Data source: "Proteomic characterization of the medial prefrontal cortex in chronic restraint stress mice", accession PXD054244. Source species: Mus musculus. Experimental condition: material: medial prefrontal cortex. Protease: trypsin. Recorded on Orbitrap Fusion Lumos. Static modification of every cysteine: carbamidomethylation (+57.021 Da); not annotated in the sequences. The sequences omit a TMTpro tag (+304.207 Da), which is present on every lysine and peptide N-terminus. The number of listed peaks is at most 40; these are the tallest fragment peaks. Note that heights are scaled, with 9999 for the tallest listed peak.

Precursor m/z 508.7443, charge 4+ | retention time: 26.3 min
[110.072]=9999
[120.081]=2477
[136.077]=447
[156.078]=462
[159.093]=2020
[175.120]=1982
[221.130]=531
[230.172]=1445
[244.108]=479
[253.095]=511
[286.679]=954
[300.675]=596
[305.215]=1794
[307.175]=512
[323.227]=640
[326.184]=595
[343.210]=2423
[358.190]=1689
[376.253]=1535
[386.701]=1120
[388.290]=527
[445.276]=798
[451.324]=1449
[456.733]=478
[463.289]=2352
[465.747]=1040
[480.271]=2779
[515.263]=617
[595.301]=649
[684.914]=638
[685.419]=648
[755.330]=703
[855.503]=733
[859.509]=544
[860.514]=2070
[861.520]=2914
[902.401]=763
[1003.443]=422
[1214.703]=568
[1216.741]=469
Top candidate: ASHDGWATFCDHPAR, 0.99
PTMs: only the fixed ones; Calculated monoisotopic mass: 2030.9342 Da; Error: +6.8 ppm; From protein: Protein phosphatase 1 regulatory subunit 3F (Ppp1r3f, Q9JIG4); Protein positions: 182-196; Taxon: Mus musculus; Order not shown by the fragments: W6-A7, P13-A14
Ion assignments:
  175.12 y1
  343.21 y3
  480.27 y4
  595.30 y5
  755.33 y6
  902.40 y7
  1003.44 y8
  376.25 b1
  463.29 b2
  300.68 b3++
  358.19 b4++
  386.70 b5++
  515.26 b7++
  326.18 y3-NH3
  445.28 b2-H2O
  244.11 int(GW)
  253.10 int(HD)
  110.07 H immonium
  120.08 F immonium
  159.09 W immonium
  305.22 intact tag